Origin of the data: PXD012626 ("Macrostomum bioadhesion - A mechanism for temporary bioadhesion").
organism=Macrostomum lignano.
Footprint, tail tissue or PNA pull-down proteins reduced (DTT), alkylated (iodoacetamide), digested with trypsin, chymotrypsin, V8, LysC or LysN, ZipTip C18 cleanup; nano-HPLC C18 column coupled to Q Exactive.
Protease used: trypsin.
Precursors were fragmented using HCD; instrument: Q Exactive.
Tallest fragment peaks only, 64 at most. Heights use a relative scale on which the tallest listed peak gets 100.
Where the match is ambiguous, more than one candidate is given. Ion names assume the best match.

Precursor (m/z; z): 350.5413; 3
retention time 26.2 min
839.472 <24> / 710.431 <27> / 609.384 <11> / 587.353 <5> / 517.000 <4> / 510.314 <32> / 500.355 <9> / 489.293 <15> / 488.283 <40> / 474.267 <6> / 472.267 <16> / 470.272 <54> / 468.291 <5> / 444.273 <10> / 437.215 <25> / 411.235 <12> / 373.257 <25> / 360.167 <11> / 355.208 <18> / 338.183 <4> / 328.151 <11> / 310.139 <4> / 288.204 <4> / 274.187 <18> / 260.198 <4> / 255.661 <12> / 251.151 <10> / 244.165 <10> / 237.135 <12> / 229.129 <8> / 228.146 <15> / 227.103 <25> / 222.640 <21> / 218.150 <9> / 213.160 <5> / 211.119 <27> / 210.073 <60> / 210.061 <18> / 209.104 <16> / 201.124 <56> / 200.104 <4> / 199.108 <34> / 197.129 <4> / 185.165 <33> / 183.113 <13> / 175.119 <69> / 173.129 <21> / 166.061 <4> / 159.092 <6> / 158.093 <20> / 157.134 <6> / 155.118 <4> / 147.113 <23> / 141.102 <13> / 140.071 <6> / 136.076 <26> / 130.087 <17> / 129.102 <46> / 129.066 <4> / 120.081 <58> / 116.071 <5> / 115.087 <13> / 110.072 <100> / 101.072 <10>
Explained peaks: [(175.119, "y1 +R"), (274.187, "y2 +V"), (373.257, "y3 +V"), (510.314, "y4 +H"), (255.661, "y4^2"), (609.384, "y5 +V"), (710.431, "y6 +T"), (839.472, "y7 +E"), (158.093, "y1-17"), (411.235, "y7-18^2"), (310.139, "internal PET-18"), (328.151, "internal PET"), (338.183, "internal TVH"), (110.072, "H immonium")]
Ranking:
1) LPETVHVVR (confidence 0.99)
Mods: none; Precursor error: -0.8 ppm; Matched intensity: 30%; Cleavages seen: 7 of 8; Residues whose order the peaks leave open: L1-P2